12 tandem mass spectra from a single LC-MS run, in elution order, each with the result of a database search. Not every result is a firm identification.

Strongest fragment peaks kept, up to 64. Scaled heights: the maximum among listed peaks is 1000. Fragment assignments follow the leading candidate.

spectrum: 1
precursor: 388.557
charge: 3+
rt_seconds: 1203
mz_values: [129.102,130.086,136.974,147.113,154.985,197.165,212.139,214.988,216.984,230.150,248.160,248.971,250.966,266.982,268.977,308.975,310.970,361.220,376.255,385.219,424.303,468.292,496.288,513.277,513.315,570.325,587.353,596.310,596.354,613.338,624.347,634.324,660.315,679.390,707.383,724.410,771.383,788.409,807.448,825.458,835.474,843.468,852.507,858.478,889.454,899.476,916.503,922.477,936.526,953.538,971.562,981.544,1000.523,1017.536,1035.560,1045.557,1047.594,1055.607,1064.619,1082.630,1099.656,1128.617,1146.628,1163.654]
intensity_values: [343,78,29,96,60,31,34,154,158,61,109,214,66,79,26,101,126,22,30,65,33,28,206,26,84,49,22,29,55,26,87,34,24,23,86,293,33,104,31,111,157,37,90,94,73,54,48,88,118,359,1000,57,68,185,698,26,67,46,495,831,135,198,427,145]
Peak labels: 147.113 (y1), 248.160 (y2), 376.255 (y3), 922.477 (y7), 1035.560 (y8), 513.315 (b4), 788.409 (b6), 916.503 (b7), 129.102 (y1-H2O), 130.086 (y1-NH3), 230.150 (y2-H2O), 587.353 (y5-CH4SO), 634.324 (y5-NH3), 858.478 (y7-CH4SO), 971.562 (y8-CH4SO), 496.288 (b4-NH3), 624.347 (b5-NH3), 724.410 (b6-CH4SO), 771.383 (b6-NH3), 852.507 (b7-CH4SO), 899.476 (b7-NH3), 1000.523 (b8-NH3), 1163.654 (parent), 385.219 (internal LRD), 513.277 (internal LRDQ)
Sequence: KLRDQM(ox)KTK
Probability correct: 99%
Theoretical neutral mass: 1162.6492 Da | Matched intensity: 45% | Bond coverage: 6 of 8 | Taxon: Homo sapiens

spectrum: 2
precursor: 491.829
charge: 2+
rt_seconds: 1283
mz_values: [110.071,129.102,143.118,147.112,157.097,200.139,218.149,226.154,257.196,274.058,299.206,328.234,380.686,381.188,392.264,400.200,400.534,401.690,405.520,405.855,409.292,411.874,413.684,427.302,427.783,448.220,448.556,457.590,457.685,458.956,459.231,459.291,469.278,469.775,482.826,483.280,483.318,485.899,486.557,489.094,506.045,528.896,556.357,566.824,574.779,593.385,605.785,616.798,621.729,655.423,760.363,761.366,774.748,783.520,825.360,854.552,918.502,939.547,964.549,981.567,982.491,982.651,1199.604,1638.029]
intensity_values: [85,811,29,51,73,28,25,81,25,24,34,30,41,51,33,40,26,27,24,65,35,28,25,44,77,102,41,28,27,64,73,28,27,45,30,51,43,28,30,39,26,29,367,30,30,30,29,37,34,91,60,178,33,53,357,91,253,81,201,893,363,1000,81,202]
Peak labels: 147.112 (y1), 556.357 (y5), 655.423 (y6), 783.520 (y7), 392.264 (y7++), 854.552 (y8), 427.783 (y8++), 200.139 (b2), 328.234 (b3), 427.302 (b4), 129.102 (y1-H2O), 409.292 (b4-H2O), 482.826 (parent-H2O++), 483.318 (parent-NH3++), 982.651 (parent)
Sequence: KAKVPGRVK
Probability correct: 90%
Theoretical neutral mass: 981.6447 Da | Matched intensity: 40% | Bond coverage: 5 of 8 | Taxon: Homo sapiens

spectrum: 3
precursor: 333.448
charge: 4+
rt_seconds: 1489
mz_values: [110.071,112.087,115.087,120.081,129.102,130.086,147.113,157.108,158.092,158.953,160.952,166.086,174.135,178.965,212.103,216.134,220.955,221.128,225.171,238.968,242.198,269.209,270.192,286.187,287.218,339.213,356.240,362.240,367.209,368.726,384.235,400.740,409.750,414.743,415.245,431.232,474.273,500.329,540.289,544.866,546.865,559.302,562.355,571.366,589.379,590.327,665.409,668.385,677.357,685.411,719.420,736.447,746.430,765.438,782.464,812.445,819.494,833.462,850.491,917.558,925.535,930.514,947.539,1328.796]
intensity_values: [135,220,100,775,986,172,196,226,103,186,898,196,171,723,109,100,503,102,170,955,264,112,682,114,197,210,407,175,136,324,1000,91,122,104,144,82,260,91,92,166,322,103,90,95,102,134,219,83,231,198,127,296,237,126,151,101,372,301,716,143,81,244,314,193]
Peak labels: 166.086 (y1), 665.409 (y5), 736.447 (y6), 368.726 (y6++), 850.491 (y7), 947.539 (y8), 474.273 (y8++), 270.192 (b2), 384.235 (b3), 719.420 (y6-NH3), 833.462 (y7-NH3), 930.514 (y8-NH3), 367.209 (b3-NH3), 242.198 (a2), 356.240 (a3), 500.329 (internal SRKK), 112.087 (imm R-NH3), 120.081 (imm F)
Sequence: RLNPNASRKKF
Probability correct: 99%
Theoretical neutral mass: 1329.7630 Da | Matched intensity: 39% | Bond coverage: 6 of 10 | Taxon: Homo sapiens

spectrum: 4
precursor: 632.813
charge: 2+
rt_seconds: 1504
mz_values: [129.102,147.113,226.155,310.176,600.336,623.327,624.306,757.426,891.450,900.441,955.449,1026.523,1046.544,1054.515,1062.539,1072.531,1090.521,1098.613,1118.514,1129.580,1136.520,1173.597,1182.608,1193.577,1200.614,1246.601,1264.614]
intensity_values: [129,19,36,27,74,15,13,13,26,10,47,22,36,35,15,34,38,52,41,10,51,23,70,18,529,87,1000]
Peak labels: 147.113 (y1), 310.176 (y2), 1046.544 (y8), 1193.577 (y9), 955.449 (b8), 1118.514 (b9), 129.102 (y1-H2O), 623.327 (y5-NH3), 1129.580 (y9-CH4SO), 891.450 (b8-CH4SO), 1054.515 (b9-CH4SO), 1090.521 (a9), 1264.614 (parent)
Sequence: AM(ox)YSRKAMYK
Probability correct: 60%
Other candidates: AMYSRKAM(ox)YK (prob. 30%)
Taxon: Homo sapiens

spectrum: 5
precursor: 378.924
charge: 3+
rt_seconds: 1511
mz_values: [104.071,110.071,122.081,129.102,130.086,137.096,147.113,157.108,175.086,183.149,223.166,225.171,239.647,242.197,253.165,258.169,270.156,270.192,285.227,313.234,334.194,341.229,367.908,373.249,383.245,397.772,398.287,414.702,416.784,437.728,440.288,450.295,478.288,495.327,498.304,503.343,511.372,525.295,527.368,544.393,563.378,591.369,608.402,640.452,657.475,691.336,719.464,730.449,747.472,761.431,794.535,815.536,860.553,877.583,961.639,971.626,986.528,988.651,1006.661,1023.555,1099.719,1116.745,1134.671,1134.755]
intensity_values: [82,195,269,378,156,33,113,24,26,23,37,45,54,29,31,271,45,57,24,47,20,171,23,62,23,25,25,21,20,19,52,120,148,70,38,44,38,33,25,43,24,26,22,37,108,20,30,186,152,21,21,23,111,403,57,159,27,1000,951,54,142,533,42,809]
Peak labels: 147.113 (y1), 544.393 (y4), 657.475 (y5), 794.535 (y6), 397.772 (y6++), 270.192 (b2), 341.229 (b3), 478.288 (b4), 239.647 (b4++), 591.369 (b5), 747.472 (b6), 860.553 (b7), 988.651 (b8), 129.102 (y1-H2O), 130.086 (y1-NH3), 527.368 (y4-NH3), 640.452 (y5-NH3), 253.165 (b2-NH3), 730.449 (b6-NH3), 971.626 (b8-NH3), 242.197 (a2), 313.234 (a3), 450.295 (a4), 563.378 (a5), 373.249 (parent-NH3+++), 1134.755 (parent), 398.287 (internal RLK), 511.372 (internal IRLK), 110.071 (imm H)
Sequence: RLAHIRLKK
Probability correct: 99%
Theoretical neutral mass: 1133.7509 Da | Matched intensity: 55% | Bond coverage: 7 of 8 | Taxon: Homo sapiens

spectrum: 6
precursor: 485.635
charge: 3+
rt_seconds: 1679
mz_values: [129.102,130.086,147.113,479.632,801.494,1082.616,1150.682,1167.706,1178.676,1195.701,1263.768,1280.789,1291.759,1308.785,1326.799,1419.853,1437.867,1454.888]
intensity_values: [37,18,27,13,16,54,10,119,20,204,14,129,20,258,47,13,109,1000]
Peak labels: 147.113 (y1), 801.494 (y7), 1082.616 (b10), 1195.701 (b11), 1308.785 (b12), 129.102 (y1-H2O), 130.086 (y1-NH3), 1167.706 (y11-H2O), 1280.789 (y12-H2O), 1178.676 (b11-NH3), 1291.759 (b12-NH3), 479.632 (parent-H2O+++), 1454.888 (parent)
Sequence: RLKGAQTGRNLLK
Probability correct: 90%
Theoretical neutral mass: 1453.8841 Da | Matched intensity: 91% | Bond coverage: 4 of 12 | Taxon: Homo sapiens

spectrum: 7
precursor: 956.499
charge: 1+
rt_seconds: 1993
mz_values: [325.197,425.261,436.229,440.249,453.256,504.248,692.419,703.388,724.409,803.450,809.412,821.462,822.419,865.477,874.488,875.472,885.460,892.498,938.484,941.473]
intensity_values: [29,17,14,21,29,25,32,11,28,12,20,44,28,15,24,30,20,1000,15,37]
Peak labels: 504.248 (y5), 885.460 (y8), 325.197 (b3), 453.256 (b4), 440.249 (y5-CH4SO), 724.409 (y7-CH4SO), 821.462 (y8-CH4SO), 436.229 (b4-NH3), 703.388 (b7-NH3), 803.450 (b8-CH4SO), 425.261 (a4), 892.498 (parent-CH4SO), 938.484 (parent-H2O)
Sequence: APRQPGLM(ox)A
Probability correct: 90%
Theoretical neutral mass: 955.4909 Da | Matched intensity: 87% | Bond coverage: 3 of 8

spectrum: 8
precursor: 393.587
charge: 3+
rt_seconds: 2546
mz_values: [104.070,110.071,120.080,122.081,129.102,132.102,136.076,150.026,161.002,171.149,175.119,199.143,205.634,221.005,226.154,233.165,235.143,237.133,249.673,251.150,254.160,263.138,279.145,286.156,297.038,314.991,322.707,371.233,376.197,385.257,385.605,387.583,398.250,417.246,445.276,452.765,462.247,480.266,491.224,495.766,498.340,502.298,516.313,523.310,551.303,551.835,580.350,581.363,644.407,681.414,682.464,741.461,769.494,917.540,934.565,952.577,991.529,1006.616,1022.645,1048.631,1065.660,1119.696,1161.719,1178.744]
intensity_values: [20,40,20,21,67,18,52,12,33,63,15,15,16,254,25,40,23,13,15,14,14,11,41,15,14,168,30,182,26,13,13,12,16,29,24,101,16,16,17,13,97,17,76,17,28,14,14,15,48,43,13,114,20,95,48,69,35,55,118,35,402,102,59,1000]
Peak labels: 132.102 (y1), 498.340 (y4), 249.673 (y4++), 682.464 (y6), 769.494 (y7), 1022.645 (y9), 254.160 (b2), 205.634 (b3++), 681.414 (b6), 934.565 (b8), 237.133 (b2-NH3), 480.266 (b4-NH3), 551.303 (b5-NH3), 917.540 (b8-NH3), 387.583 (parent-H2O+++), 1178.744 (parent)
Sequence: RPRSALPRLL
Probability correct: 90%
Theoretical neutral mass: 1177.7408 Da | Matched intensity: 38% | Bond coverage: 7 of 9 | Taxon: Homo sapiens

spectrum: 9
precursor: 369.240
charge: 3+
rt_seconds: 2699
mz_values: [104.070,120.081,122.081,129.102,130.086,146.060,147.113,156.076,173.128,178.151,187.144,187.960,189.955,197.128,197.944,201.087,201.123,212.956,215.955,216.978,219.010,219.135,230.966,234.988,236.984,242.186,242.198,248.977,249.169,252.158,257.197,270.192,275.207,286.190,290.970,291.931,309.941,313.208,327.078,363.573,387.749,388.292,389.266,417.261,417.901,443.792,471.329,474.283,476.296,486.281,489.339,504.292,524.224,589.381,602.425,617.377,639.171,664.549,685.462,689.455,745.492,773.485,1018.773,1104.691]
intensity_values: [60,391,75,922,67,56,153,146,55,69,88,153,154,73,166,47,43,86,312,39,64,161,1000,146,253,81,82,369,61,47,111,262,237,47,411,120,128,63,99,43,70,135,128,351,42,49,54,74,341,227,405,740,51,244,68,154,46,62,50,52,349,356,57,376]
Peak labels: 147.113 (y1), 275.207 (y2), 388.292 (y3), 489.339 (y4), 602.425 (y5), 689.455 (y6), 270.192 (b2), 417.261 (b3), 504.292 (b4), 617.377 (b5), 129.102 (y1-H2O), 130.086 (y1-NH3), 257.197 (y2-H2O), 471.329 (y4-H2O), 486.281 (b4-H2O), 242.198 (a2), 389.266 (a3), 476.296 (a4), 589.381 (a5), 120.081 (imm F)
Sequence: RLFSLTLKK
Probability correct: 99%
Theoretical neutral mass: 1104.7019 Da | Matched intensity: 45% | Bond coverage: 7 of 8 | Taxon: Homo sapiens

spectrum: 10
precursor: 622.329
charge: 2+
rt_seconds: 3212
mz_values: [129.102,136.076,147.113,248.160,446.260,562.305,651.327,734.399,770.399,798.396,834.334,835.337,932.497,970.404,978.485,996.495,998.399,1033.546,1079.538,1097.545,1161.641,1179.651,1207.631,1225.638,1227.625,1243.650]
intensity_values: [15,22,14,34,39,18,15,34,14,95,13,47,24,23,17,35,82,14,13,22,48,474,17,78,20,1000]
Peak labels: 147.113 (y1), 248.160 (y2), 446.260 (y4), 651.327 (b5), 798.396 (b6), 996.495 (b8), 1097.545 (b9), 129.102 (y1-H2O), 734.399 (b6-CH4SO), 932.497 (b8-CH4SO), 978.485 (b8-H2O), 1033.546 (b9-CH4SO), 1079.538 (b9-H2O), 770.399 (a6), 1243.650 (parent)
Sequence: RM(ox)FLSFPTTK
Probability correct: 90%
Theoretical neutral mass: 1242.6431 Da | Matched intensity: 62% | Bond coverage: 4 of 9

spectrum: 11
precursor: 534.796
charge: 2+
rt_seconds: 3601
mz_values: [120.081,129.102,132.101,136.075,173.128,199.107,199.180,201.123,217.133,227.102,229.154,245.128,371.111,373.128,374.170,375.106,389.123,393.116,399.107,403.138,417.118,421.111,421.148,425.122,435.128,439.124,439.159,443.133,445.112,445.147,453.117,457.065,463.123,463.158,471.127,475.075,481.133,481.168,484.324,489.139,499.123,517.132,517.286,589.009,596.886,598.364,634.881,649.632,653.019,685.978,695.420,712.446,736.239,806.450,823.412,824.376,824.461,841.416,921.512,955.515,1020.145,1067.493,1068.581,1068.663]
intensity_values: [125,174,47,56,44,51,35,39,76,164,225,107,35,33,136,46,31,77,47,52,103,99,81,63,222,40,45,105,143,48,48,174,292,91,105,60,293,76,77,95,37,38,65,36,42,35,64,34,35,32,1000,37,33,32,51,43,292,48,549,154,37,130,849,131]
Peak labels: 132.101 (y1), 484.324 (y4), 598.364 (y5), 695.420 (y6), 824.461 (y7), 921.512 (y8), 245.128 (b2), 374.170 (b3), 806.450 (y7-H2O), 217.133 (a2), 1068.581 (parent), 120.081 (imm F)
Sequence: FPEPNPRVI
Probability correct: 99%
Theoretical neutral mass: 1067.5764 Da | Matched intensity: 43% | Bond coverage: 6 of 8 | Taxon: Homo sapiens

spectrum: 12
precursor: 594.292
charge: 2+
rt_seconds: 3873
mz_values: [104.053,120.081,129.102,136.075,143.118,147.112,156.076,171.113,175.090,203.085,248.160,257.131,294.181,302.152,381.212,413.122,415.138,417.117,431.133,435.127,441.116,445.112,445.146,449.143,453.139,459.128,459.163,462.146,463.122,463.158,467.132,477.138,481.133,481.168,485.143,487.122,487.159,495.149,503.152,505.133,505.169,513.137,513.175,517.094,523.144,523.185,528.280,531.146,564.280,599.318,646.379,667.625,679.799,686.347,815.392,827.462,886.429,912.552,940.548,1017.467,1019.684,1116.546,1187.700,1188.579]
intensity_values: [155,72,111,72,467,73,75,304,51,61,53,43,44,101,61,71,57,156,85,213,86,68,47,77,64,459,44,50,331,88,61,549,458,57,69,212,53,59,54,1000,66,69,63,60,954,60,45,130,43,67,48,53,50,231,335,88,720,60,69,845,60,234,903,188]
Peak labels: 147.112 (y1), 294.181 (y2), 381.212 (y3), 528.280 (y4), 599.318 (y5), 686.347 (y6), 815.392 (y7), 886.429 (y8), 1017.467 (y9), 1116.546 (y10), 171.113 (b2), 302.152 (b3), 129.102 (y1-H2O), 143.118 (a2), 104.053 (imm M), 120.081 (imm F)
Sequence: AVMAESAFSFK
Probability correct: 99%
Theoretical neutral mass: 1186.5692 Da | Matched intensity: 33% | Bond coverage: 10 of 10 | Taxon: Homo sapiens

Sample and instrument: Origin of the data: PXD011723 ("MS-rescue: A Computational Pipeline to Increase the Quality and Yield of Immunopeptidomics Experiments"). The biological material was derived from Homo sapiens. Immunopeptidomics of the Jurkat T-cell leukemia line, in which HLA class I peptides were isolated after cell lysis with different detergents at concentrations above or below their critical micelle concentration. The data serve to test a computational pipeline that refines peptide-spectrum assignment using the HLA allele binding specificities of the cell line. Sample details: strain: Jurkat; material: cells; health: T-cell acute lymphoblastic leukemia; treatment: lysis with Triton X-100; dose: 0.113% (w/v); detergent concentration: high relative to critical micelle concentration; extract: HLA class I immunoprecipitation (W6/32); fraction: pooled odd fractions. Was there a digestion step? No, the peptides were measured without protease treatment. The measurements were made on Orbitrap Fusion Lumos.